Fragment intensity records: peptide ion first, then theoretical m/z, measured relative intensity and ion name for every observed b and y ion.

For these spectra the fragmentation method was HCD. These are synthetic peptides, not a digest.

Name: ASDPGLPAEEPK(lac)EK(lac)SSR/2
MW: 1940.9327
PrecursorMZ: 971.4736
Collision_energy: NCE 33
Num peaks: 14
175.119 8 y1
274.103 2 b3
349.183 3 y3
428.178 8 b5
541.262 23 b6
549.299 4 y4
701.346 20 y11(2+)
757.888 3 y12(2+)
834.926 4 y14(2+)
975.511 23 y7
1104.553 11 y8
1233.596 9 y9
1304.633 7 y10
1401.686 100 y11

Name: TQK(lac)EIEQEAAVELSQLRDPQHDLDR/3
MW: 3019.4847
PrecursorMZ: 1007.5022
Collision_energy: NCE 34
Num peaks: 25
175.119 52 y1
202.119 2 y3(2+)
230.114 25 b2
403.230 27 y3
430.230 37 b3
440.717 2 y7(2+)
518.257 3 y4
559.272 21 b4
655.316 3 y5
672.356 6 b5
740.369 4 y12(2+)
796.911 15 y13(2+)
801.399 4 b6
861.432 12 y14(2+)
880.427 100 y7
910.966 9 y15(2+)
946.485 14 y16(2+)
982.003 37 y17(2+)
995.454 5 y8
1046.525 24 y18(2+)
1110.554 32 y19(2+)
1175.075 58 y20(2+)
1231.617 40 y21(2+)
1296.138 36 y22(2+)
1396.197 37 y23(2+)

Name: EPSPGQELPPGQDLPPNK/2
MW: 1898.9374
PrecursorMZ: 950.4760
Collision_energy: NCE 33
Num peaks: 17
147.113 4 y1
227.103 3 b2
261.156 3 y2
358.208 15 y3
455.261 70 y4
531.783 6 y10(2+)
568.345 15 y5
683.372 3 y6
725.310 3 b7
793.912 2 y15(2+)
838.394 8 b8
868.452 9 y8
935.447 3 b9
965.505 14 y9
1062.558 100 y10
1175.642 12 y11
1304.684 5 y12

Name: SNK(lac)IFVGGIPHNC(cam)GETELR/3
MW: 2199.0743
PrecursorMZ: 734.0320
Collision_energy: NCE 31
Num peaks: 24
175.119 14 y1
202.082 8 b2
258.145 5 b4(2+)
288.203 12 y2
402.198 100 b3
417.246 1 y3
515.282 11 b4
518.293 8 y4
558.249 1 y9(2+)
647.336 1 y5
662.351 4 b5
663.317 1 y11(2+)
691.828 5 y12(2+)
704.357 7 y6
720.338 2 y13(2+)
761.419 1 b6
769.873 1 y14(2+)
777.380 1 b14(2+)
899.949 1 y16(2+)
1000.007 1 y17(2+)
1057.028 1 y18(2+)
1212.543 2 y10
1382.648 1 y12
1439.670 1 y13